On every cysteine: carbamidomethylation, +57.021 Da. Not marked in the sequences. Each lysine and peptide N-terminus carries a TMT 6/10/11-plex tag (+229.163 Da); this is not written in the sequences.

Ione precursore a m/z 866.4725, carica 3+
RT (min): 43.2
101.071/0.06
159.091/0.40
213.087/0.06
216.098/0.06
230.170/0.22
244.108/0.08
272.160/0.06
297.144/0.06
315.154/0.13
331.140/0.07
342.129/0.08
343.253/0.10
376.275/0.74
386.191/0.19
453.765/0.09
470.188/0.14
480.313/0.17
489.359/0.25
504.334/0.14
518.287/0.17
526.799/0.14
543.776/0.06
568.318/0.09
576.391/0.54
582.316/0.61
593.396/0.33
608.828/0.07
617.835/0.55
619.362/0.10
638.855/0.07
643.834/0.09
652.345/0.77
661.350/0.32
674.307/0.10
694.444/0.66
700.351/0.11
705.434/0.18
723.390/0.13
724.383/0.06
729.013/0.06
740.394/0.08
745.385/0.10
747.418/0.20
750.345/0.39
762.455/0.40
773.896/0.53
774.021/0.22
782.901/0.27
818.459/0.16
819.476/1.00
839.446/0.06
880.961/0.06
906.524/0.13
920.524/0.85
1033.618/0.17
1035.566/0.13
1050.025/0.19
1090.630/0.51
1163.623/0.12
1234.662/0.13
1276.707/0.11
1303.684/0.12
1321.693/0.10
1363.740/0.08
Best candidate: LHITPDEQASWGLTGGESLK (99%)
Monoisotopic mass: 2596.3903 Da; Observed mass: 2596.396 Da
Matched peaks:
m/z 376.275: y1
m/z 489.359: y2
m/z 576.391: y3
m/z 705.434: y4
m/z 762.455: y5
m/z 819.476: y6
m/z 920.524: y7
m/z 1090.630: y9
m/z 1276.707: y10
m/z 638.855: y10++
m/z 1363.740: y11
m/z 343.253: b1
m/z 480.313: b2
m/z 593.396: b3
m/z 694.444: b4
m/z 906.524: b6
m/z 453.765: b6++
m/z 1035.566: b7
m/z 518.287: b7++
m/z 1163.623: b8
m/z 582.316: b8++
m/z 1234.662: b9
m/z 617.835: b9++
m/z 1321.693: b10
m/z 661.350: b10++
m/z 782.901: b12++
m/z 839.446: b13++
m/z 608.828: b9-H2O++
m/z 1303.684: b10-H2O
m/z 652.345: b10-H2O++
m/z 745.385: b11-H2O++
m/z 773.896: b12-H2O++
m/z 880.961: b14-H2O++
m/z 213.087: int(PD)
m/z 216.098: int(TGG)
m/z 244.108: int(WG)
m/z 272.160: int(GLT)
m/z 331.140: int(SWG)
m/z 342.129: int(PDE)
m/z 470.188: int(PDEQ)
m/z 101.071: imm(Q)
m/z 159.091: imm(W)
m/z 230.170: cleaved tag

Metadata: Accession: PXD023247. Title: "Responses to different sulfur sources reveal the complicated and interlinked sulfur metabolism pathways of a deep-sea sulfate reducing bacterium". Species: Oceanidesulfovibrio marinus. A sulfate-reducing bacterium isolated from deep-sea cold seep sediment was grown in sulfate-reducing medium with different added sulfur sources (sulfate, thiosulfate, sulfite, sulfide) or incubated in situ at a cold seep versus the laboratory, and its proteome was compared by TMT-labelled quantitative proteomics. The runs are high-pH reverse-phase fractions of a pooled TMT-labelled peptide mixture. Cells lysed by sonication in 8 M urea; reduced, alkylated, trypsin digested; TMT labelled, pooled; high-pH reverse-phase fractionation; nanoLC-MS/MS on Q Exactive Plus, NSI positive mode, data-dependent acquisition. Experimental condition: run type: fraction series; strain: CS1; material: cells. Digested with trypsin. Spectra were recorded on Q Exactive Plus using HCD fragmentation.